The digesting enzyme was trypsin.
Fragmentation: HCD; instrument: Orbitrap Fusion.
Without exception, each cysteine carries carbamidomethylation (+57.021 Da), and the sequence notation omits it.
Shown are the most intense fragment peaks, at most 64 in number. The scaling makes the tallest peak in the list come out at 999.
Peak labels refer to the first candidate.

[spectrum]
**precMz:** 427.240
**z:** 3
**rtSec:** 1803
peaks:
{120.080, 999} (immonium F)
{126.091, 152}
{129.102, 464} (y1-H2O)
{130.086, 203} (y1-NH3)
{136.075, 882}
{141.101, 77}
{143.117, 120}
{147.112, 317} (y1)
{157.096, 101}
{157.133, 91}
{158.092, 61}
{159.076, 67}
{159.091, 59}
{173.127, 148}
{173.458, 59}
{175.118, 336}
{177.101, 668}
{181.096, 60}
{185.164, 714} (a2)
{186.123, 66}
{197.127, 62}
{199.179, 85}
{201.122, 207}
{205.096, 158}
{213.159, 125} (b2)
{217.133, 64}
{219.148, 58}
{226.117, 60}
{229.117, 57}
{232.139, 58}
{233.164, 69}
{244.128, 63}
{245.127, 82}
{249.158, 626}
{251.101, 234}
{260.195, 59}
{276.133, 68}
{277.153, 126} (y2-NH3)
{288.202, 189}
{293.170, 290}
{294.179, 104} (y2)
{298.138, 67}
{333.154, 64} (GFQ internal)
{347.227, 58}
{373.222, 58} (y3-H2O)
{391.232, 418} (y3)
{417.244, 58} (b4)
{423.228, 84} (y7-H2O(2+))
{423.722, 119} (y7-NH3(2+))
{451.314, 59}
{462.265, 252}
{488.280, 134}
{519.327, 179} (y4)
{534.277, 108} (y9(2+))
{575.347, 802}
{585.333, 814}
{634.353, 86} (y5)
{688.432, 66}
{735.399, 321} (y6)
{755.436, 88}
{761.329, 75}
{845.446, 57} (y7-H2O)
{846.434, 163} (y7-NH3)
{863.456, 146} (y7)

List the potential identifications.
IVGFQTDKPFK, 99%

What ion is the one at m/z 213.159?
The ion observed at m/z 213.159 is b2. It represents the first 2 residues (IV), charge 1+.

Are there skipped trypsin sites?
No missed cleavages.

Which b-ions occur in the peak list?
b2 and b4.

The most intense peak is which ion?
At m/z 120.080 the ion is immonium F, which denotes the immonium ion of phenylalanine.